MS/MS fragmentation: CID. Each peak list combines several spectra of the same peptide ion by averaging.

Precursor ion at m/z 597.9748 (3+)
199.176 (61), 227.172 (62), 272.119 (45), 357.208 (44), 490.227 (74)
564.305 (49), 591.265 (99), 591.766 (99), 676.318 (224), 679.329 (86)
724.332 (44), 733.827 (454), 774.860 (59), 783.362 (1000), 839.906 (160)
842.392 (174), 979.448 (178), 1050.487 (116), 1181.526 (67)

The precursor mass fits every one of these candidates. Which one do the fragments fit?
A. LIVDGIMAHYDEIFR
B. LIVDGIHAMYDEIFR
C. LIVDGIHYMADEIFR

A: LIVDGIMAHYDEIFR.

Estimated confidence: 99%
Peak annotations: a2 199.176 | b2 227.172 | int. VDG 272.119 | y7(2+) 490.227 | y4 564.305 | y9(2+) 591.265 | y9(2+) isotope 591.766 | y11(2+) 676.318 | y5 679.329 | y12(2+) 733.827 | y13(2+) 783.362 | y14(2+) 839.906 | y6 842.392 | y7 979.448 | y8 1050.487 | y9 1181.526